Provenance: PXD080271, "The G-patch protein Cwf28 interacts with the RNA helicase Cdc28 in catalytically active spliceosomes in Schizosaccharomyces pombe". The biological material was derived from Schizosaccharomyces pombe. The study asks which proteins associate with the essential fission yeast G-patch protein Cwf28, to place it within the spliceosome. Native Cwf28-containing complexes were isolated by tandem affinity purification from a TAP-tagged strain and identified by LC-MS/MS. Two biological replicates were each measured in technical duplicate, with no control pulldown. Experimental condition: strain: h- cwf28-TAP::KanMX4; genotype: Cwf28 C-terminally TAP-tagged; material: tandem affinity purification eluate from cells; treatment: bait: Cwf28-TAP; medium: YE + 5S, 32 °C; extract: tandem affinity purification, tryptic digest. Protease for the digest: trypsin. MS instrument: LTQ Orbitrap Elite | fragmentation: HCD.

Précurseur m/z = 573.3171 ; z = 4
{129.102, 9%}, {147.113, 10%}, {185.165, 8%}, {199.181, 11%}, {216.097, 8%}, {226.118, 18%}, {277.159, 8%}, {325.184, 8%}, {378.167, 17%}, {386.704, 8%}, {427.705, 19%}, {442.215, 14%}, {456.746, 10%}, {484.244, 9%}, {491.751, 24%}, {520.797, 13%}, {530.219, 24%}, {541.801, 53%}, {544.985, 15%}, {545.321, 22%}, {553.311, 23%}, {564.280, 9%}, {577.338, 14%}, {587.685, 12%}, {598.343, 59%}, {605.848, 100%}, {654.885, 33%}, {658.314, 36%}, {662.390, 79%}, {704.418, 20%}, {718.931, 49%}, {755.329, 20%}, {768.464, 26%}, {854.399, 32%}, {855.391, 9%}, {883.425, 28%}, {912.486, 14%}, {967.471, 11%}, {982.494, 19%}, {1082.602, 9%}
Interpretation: KSQENAPQVLLGISQSHVQVK (very likely, 90%)
PTMs: none | Formula: C99H168N30O32 | Calculated mass: 2289.2441 Da | Error: -2.1 ppm | Backbone bonds with an ion: 7 of 20 | Measured neutral mass: 2289.239 Da | Residues the ladder does not order: K1-A6, P7-Q8, G12-I13, S14-V20
Peaks accounted for: 129.102 [y1-H2O], 147.113 [y1], 216.097 [internal SQ], 226.118 [internal PQ], 325.184 [internal PQV], 442.215 [b8++], 456.746 [y8++], 491.751 [b9++], 541.801 [y10++], 544.985 [y15+++], 545.321 [y15+++ M+1], 598.343 [y11++], 654.885 [y12++], 658.314 [b6], 704.418 [y13++], 883.425 [b8], 912.486 [y8], 982.494 [b9], 1082.602 [y10]